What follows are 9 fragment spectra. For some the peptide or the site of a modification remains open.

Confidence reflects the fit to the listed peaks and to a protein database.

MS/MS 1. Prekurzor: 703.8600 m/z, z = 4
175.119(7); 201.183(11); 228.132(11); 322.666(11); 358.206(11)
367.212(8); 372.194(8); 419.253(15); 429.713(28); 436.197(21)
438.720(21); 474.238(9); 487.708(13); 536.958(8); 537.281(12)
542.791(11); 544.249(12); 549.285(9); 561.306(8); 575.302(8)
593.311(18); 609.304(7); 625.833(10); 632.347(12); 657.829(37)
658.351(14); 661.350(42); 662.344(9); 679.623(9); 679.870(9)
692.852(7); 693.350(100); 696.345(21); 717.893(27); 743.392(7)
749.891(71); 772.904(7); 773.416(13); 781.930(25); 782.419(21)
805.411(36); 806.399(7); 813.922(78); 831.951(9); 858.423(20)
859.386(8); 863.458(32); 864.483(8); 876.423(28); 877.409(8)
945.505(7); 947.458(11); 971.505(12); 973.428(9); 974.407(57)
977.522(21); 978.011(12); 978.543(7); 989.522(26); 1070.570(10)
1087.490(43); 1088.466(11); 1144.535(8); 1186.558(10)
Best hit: [+304.2054]-NS[+79.9663]SSVDLVQLAETSK[+304.2054]ENM[+15.9949]R, probability 50%; or [+304.2054]-NSS[+79.9663]SVDLVQLAETSK[+304.2054]ENM[+15.9949]R, probability 35%
Protein's organism: Phaeodactylum tricornutum
Precursor neutral mass: 2811.411 Da
Marked peaks (first sequence):
175.119,y1
228.132,int VQ
419.253,b1
436.197,y3
542.791,y6^2
575.302,b3-H3PO4
593.311,y7^2
625.833,y8-CH4SO^2
657.829,y8^2
661.350,y9-CH4SO^2
662.344,b4-H3PO4
693.350,y9^2
717.893,y10-CH4SO^2
749.891,y10^2
805.411,y11-NH3^2
813.922,y11^2
859.386,b5
863.458,y12^2
876.423,b6-H3PO4
945.505,y14-CH4SO^2
974.407,b6
977.522,y14^2
989.522,b7-H3PO4
1070.570,y16^2
1087.490,b7
1186.558,b8

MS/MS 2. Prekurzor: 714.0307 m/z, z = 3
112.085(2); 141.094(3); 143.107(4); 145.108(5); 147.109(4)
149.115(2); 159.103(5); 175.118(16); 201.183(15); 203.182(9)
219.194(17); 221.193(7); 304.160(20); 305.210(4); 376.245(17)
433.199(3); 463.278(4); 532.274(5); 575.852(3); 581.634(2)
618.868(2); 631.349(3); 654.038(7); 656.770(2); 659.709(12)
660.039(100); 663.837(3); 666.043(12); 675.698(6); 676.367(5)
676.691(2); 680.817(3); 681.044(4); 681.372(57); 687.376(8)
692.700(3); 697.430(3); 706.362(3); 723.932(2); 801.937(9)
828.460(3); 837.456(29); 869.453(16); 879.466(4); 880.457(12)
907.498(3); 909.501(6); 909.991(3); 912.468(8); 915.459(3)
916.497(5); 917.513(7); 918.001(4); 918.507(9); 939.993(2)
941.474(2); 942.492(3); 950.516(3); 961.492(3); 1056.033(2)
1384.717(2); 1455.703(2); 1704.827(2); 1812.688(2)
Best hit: [+304.2054]-ASVSK[+304.2054]S[+79.9663]NM[+15.9949]VVEER, probability 65%; or [+304.2054]-ASVS[+79.9663]K[+304.2054]SNM[+15.9949]VVEER, probability 35%
Protein's organism: Phaeodactylum tricornutum
Precursor neutral mass: 2139.070 Da
Marked peaks (first sequence):
112.085,R-NH3 immonium
175.118,y1
304.160,y2
305.210,whole tag
376.245,b1
433.199,y3
463.278,b2
532.274,y4
575.852,b6-H3PO4^2
631.349,y5
681.372,prec-H3PO4^3
692.700,prec-CH4SO^3

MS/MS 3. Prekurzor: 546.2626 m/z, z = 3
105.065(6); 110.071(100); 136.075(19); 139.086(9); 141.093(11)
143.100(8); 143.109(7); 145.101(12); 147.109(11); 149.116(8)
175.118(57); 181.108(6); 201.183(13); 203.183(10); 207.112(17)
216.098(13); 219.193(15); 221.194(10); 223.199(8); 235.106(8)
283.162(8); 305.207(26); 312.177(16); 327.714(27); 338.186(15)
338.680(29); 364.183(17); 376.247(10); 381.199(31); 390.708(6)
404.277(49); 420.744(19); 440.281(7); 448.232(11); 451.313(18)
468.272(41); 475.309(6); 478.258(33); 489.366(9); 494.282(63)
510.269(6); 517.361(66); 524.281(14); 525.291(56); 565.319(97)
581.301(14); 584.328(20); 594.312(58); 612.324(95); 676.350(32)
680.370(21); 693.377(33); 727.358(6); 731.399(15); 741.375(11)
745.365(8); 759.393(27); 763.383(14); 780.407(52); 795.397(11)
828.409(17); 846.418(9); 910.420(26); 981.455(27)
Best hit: [+304.2054]-YGSFSQAIS[+79.9663]HR, probability 99%
Chemical formula: C62[13C]7H106N20[15N]O23P
Precursor mass error: -3.3 ppm
Matched intensity: 57%
Bonds covered: 7 of 10
Protein's organism: Phaeodactylum tricornutum
Precursor neutral mass: 1635.766 Da
Marked peaks:
110.071,H immonium
136.075,Y immonium
175.118,y1
207.112,int SF-CO
216.098,int SQ
235.106,int SF
283.162,y5-H3PO4^2
312.177,y2
381.199,y3-H3PO4
390.708,y7-H3PO4^2
440.281,a1
468.272,b1
494.282,y4-H3PO4
525.291,b2
565.319,y5-H3PO4
584.328,a3
594.312,b3-H2O
612.324,b3
693.377,y6-H3PO4
731.399,a4
741.375,b4-H2O
759.393,b4
780.407,y7-H3PO4
828.409,b5-H2O
846.418,b5

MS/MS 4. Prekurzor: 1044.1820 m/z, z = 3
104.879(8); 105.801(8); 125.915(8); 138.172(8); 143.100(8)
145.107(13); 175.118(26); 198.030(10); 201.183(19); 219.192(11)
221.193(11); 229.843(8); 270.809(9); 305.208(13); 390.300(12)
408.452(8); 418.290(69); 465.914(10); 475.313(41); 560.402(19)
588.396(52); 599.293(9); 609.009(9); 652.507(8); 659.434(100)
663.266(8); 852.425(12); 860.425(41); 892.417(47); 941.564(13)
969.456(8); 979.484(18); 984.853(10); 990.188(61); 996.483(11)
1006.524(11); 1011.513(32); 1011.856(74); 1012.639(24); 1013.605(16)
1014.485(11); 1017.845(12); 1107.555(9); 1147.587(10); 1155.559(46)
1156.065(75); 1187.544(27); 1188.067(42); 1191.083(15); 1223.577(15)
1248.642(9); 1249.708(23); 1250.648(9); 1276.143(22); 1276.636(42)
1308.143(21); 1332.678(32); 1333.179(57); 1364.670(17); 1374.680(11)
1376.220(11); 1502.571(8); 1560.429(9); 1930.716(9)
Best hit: [+304.2054]-LGLAPGQAPAS[+79.9663]PSGASTSYAGM[+15.9949]APTSARR, probability 90%
Chemical formula: C122[13C]7H213N39[15N]O46PS
Precursor mass error: +0.7 ppm
Matched intensity: 38%
Bonds covered: 7 of 28
Protein's organism: Phaeodactylum tricornutum
Precursor neutral mass: 3129.524 Da
Marked peaks:
175.118,y1
305.208,whole tag
390.300,a1
418.290,b1
475.313,b2
560.402,a3
588.396,b3
659.434,b4
892.417,y18^2
941.564,b7
1011.513,prec-H3PO4^3
1011.856,prec-H3PO4^3 iso1
1187.544,y25-H3PO4^2
1249.708,b11-H3PO4

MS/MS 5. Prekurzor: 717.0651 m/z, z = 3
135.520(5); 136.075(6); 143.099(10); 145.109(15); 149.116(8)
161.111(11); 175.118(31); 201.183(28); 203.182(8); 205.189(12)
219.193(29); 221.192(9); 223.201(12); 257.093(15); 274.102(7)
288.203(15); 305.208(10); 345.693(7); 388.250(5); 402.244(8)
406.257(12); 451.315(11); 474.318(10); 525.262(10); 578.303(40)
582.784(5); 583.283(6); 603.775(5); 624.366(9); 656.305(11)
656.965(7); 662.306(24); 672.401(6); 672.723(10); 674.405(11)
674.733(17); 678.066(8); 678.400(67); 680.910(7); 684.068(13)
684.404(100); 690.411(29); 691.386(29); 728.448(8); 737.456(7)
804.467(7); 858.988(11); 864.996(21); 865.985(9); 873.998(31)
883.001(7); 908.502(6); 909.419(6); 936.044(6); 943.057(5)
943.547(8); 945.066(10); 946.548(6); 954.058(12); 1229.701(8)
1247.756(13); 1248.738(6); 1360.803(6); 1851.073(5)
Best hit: [+304.2054]-TGDILSGSS[+79.9663]LK[+304.2054]NIR, probability 35%; or [+304.2054]-TGDILS[+79.9663]GSSLK[+304.2054]NIR, probability 35%; or [+304.2054]-TGDILSGS[+79.9663]SLK[+304.2054]NIR, probability 25%
Precursor neutral mass: 2148.173 Da
Marked peaks (first sequence):
175.118,y1
288.203,y2
305.208,whole tag
402.244,y3
406.257,b1
474.318,y5^2
578.303,b3
624.366,y9-H3PO4^2
680.910,y10-H3PO4^2
684.404,prec-H3PO4^3
691.386,b4
737.456,y11-H3PO4^2
804.467,b5
1360.803,y10-H3PO4

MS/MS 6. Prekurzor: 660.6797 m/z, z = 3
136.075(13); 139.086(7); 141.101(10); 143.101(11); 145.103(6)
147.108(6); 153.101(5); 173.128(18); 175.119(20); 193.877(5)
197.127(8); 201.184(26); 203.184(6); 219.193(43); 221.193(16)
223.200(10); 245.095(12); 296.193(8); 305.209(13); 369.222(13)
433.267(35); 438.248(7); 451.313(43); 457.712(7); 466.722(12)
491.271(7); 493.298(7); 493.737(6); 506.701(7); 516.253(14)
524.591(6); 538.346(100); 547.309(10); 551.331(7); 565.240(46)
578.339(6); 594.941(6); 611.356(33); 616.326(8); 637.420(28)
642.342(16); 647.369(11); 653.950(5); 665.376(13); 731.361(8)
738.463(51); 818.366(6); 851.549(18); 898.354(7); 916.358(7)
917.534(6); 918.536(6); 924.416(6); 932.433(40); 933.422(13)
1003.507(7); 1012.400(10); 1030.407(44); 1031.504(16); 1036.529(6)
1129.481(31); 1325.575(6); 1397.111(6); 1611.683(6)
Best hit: [+304.2054]-QNS[+79.9663]DSNVLTVSK[+304.2054], probability 99%
Chemical formula: C66[13C]14H139N22[15N]2O31P
Precursor mass error: -0.7 ppm
Matched intensity: 48%
Bonds covered: 9 of 11
Protein's organism: Phaeodactylum tricornutum
Precursor neutral mass: 1979.017 Da
Marked peaks:
305.209,whole tag
433.267,b1
451.313,y1
538.346,y2
547.309,b2
616.326,b3-H3PO4
637.420,y3
731.361,b4-H3PO4
738.463,y4
851.549,y5
898.354,b5-H2O
916.358,b5
932.433,b6-H3PO4
1012.400,b6-H2O
1030.407,b6
1031.504,b7-H3PO4
1129.481,b7
1325.575,b9-H2O

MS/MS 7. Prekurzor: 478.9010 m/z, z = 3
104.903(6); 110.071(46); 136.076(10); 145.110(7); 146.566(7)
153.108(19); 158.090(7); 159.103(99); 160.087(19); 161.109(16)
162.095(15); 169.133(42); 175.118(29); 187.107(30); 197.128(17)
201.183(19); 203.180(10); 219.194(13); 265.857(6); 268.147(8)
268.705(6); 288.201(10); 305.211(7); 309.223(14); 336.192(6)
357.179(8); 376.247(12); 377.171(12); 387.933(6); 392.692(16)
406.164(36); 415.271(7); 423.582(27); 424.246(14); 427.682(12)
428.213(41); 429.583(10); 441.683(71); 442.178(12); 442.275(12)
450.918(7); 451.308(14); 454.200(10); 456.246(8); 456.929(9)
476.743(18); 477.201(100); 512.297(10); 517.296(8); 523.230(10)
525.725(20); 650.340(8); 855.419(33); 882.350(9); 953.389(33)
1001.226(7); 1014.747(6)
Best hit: [+304.2054]-SHS[+79.9663]DAAPVVAP, probability 50%; or [+304.2054]-S[+79.9663]HSDAAPVVAP, probability 50%
Protein's organism: Phaeodactylum tricornutum
Precursor neutral mass: 1433.681 Da
Marked peaks (first sequence):
110.071,H immonium
169.133,int PV-CO
187.107,y2
197.128,int PV
305.211,whole tag
357.179,b4-H3PO4^2
392.692,b5-H3PO4^2
406.164,b4^2
428.213,b6-H3PO4^2
441.683,b5^2
476.743,b7-H3PO4^2
477.201,b6^2
525.725,b7^2
855.419,b6-H3PO4
882.350,b5
953.389,b6

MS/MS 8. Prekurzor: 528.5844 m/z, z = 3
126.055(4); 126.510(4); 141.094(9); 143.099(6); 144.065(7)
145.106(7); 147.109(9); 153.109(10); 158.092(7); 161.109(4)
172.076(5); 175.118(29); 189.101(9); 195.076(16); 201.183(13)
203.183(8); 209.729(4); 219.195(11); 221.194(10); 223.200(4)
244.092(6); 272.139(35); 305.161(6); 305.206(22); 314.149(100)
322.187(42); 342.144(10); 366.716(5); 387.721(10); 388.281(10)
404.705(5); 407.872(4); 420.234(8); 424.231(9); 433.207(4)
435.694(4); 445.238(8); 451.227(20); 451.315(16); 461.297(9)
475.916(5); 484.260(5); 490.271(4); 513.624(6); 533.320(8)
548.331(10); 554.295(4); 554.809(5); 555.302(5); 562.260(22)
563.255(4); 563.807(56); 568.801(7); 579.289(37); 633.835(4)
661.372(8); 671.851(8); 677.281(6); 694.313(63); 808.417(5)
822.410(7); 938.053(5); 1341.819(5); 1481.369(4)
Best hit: [+42.0106]-TS[+79.9663]FK[+304.2054]DQEFR, probability 98%
Chemical formula: C60[13C]7H103N17[15N]O24P
Precursor mass error: -1.4 ppm
Matched intensity: 39%
Bonds covered: 7 of 8
Protein's organism: Phaeodactylum tricornutum
Precursor neutral mass: 1582.731 Da
Marked peaks:
144.065,b1
158.092,y1-NH3
175.118,y1
305.161,y2-NH3
322.187,y2
451.227,y3
554.809,y6-H2O^2
555.302,y6-NH3^2
562.260,y4-NH3
563.807,y6^2
579.289,y4
671.851,y8-H3PO4^2
677.281,y5-NH3
694.313,y5

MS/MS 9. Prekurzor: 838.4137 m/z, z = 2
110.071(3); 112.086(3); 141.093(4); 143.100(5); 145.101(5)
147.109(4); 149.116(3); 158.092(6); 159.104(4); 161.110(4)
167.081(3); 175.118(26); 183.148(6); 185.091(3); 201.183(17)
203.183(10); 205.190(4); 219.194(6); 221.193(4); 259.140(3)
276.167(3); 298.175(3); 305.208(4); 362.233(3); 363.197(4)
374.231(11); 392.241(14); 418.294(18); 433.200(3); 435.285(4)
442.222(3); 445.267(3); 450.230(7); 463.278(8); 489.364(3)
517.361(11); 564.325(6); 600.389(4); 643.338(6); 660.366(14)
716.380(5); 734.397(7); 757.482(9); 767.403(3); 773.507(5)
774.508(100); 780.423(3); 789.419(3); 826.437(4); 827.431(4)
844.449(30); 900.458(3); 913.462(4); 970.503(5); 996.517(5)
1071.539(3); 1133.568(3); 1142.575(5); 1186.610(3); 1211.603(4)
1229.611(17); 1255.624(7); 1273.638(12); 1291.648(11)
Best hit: [+304.2054]-SATTS[+79.9663]PSPISSTR, probability 95%
Chemical formula: C59[13C]7H115N19[15N]O28P
Precursor mass error: -0.2 ppm
Matched intensity: 33%
Bonds covered: 9 of 12
Protein's organism: Phaeodactylum tricornutum
Precursor neutral mass: 1674.813 Da
Marked peaks:
112.086,R-NH3 immonium
158.092,y1-NH3
175.118,y1
259.140,y2-NH3
276.167,y2
298.175,int SPI
363.197,y3
392.241,b1
433.200,y4-NH3
435.285,a2
445.267,b2-H2O
450.230,y4
463.278,b2
564.325,b3
643.338,y6-NH3
660.366,y6
734.397,b5-H3PO4
789.419,prec-H3PO4^2
826.437,y8-H2O
827.431,y8-NH3
844.449,y8
913.462,y9-H3PO4
1186.610,y12-H3PO4

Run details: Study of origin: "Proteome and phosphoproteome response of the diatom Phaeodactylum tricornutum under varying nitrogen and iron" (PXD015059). Taxonomy: Phaeodactylum tricornutum. Protease: trypsin. Tandem mass spectra were obtained on LTQ Orbitrap Velos.